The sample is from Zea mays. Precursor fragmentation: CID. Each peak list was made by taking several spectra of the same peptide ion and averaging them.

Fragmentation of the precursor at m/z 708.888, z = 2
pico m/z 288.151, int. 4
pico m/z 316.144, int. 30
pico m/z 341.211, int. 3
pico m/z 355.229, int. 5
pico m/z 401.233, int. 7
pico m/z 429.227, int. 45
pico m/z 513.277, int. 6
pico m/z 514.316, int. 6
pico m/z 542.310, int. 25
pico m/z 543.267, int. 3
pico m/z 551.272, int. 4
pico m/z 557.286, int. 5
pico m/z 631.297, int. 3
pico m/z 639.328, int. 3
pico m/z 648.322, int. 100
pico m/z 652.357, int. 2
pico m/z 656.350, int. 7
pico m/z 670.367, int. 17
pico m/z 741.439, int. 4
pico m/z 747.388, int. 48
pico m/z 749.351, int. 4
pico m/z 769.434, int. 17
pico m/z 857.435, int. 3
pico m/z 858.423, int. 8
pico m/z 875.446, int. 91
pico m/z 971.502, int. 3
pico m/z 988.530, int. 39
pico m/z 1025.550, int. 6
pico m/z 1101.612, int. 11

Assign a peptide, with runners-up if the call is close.
SDILIQVPTSSTR (99%)

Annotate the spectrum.
551.272 y5, 648.322 y6, 747.388 y7, 875.446 y8, 988.530 y9, 1101.612 y10, 316.144 b3, 429.227 b4, 542.310 b5, 670.367 b6, 769.434 b7, 631.297 y6-NH3, 857.435 y8-H2O, 858.423 y8-NH3, 971.502 y9-NH3, 652.357 b6-H2O, 288.151 a3, 401.233 a4, 514.316 a5, 741.439 a7, 341.211 internal IQV, 355.229 internal LIQ

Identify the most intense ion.
What appears at m/z 648.322 is y6, namely the last 6 residues (PTSSTR), charge 1+.

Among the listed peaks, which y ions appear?
y5, y6, y7, y8, y9 and y10.

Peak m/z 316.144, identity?
The peak at m/z 316.144 is b3: the first 3 residues (SDI), charge 1+.

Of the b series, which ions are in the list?
b3, b4, b5, b6 and b7.